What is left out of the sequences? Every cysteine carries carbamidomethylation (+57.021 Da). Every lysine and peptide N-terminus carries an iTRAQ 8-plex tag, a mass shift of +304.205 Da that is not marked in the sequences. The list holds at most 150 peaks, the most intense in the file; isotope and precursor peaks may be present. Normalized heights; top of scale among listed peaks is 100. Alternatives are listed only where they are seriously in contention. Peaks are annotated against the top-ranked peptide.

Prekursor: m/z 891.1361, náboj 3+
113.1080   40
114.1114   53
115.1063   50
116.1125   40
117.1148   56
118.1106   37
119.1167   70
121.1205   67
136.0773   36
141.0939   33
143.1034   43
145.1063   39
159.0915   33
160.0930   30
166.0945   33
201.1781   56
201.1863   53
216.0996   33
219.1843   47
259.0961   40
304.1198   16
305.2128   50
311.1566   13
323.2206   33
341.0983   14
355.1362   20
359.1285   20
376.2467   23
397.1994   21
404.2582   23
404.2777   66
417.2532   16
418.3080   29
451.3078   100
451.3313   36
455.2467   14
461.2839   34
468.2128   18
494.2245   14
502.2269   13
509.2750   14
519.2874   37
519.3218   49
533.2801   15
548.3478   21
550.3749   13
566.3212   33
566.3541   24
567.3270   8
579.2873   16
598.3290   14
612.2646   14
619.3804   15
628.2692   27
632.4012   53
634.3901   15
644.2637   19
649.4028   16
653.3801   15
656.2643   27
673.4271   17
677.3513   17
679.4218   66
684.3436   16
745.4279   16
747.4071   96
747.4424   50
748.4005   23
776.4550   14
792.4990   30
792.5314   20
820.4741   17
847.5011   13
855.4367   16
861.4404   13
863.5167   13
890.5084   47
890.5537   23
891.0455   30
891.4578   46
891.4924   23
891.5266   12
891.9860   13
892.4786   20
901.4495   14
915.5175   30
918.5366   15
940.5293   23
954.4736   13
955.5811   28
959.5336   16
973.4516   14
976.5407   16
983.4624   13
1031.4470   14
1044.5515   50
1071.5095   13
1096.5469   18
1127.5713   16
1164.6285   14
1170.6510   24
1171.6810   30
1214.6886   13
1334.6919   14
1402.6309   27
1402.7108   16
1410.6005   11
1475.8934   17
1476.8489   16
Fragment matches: 451.31 y1, 566.35 y2, 679.42 y3, 792.50 y4, 955.58 y5, 1170.65 y7, 404.28 b1, 632.40 b3, 747.41 b4, 915.52 b6, 1044.55 b7, 1402.63 b10, 954.47 y14-NH3++, 136.08 immonium Y, 305.21 tag ion, 113.11 tag reporter, 114.11 tag reporter, 115.11 tag reporter, 116.11 tag reporter, 117.11 tag reporter, 118.11 tag reporter, 119.12 tag reporter, 121.12 tag reporter
Sequence: VDIDPAEQDDVSQYLLDK, very strong, 99%
Modifications: only the fixed ones
Molecular formula: C103[13C]14H187N27[15N]2O41
Theoretical neutral mass: 2670.3850 Da
Precursor error: +0.6 ppm
Share of listed intensity explained: 36%
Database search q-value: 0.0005
Stretches of unproven order: D2-I3, P5-A6, Q8-D10, S12-Q13

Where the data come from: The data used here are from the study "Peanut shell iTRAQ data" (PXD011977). The sample originates from Arachis hypogaea. Recorded for this sample: run type: fraction series; material: shell; extract: high-pH reversed-phase peptide fraction; itraq channels: mixed treatment conditions. Protease for the digest: trypsin. The experiment used TripleTOF 5600 as its mass spectrometer.